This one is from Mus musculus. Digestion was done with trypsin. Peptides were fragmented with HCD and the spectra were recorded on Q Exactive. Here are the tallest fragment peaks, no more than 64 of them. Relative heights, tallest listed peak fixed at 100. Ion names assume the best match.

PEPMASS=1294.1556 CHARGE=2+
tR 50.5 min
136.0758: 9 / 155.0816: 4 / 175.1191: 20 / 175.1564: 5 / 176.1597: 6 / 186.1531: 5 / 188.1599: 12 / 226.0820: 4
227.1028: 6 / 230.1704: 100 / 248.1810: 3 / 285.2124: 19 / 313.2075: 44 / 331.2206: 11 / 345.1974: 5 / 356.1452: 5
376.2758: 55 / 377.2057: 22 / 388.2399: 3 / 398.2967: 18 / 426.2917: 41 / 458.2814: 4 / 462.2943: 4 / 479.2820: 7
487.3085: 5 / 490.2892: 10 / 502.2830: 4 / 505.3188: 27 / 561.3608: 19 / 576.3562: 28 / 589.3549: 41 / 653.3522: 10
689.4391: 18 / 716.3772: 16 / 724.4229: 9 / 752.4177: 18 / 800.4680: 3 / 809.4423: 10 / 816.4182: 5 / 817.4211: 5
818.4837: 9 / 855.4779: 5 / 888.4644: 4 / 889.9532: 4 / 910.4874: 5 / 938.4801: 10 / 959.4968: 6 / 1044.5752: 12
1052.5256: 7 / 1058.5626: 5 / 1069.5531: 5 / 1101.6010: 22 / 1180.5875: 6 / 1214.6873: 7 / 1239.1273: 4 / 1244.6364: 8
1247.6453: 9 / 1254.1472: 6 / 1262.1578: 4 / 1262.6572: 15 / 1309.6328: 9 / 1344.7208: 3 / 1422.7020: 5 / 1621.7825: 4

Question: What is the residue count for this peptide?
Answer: It has 18 residues.

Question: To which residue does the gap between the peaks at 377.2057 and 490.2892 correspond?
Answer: The match is leucine or isoleucine (L/I): gap 113.0835, residue mass 113.0841.

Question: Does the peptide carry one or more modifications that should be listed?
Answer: Yes, the peptide carries a TMT 6/10/11-plex tag on the N-terminus, oxidation on M1 and a TMT 6/10/11-plex tag on K18.

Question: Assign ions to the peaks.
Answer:
136.0758: imm Y
230.1704: whole tag
356.1452: internal PEE
376.2758: y1
377.2057: b1
426.2917: b2-CH4SO
462.2943: a2
487.3085: y2-H2O
490.2892: b2
505.3188: y2
576.3562: y3
589.3549: b3-CH4SO
653.3522: b3
689.4391: y4
752.4177: b4-CH4SO
800.4680: y5-H2O
809.4423: b5-CH4SO
816.4182: b4
818.4837: y5
938.4801: b6-CH4SO
1044.5752: y7
1052.5256: b7-CH4SO
1101.6010: y8
1180.5875: b8-CH4SO
1214.6873: y9
1262.1578: p-CH4SO++
1309.6328: b9-CH4SO
1422.7020: b10-CH4SO

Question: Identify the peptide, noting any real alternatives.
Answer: [+229.1629]-M[+15.9949]LYYGENQELGPEEIAEK[+229.1629] (confidence 99%)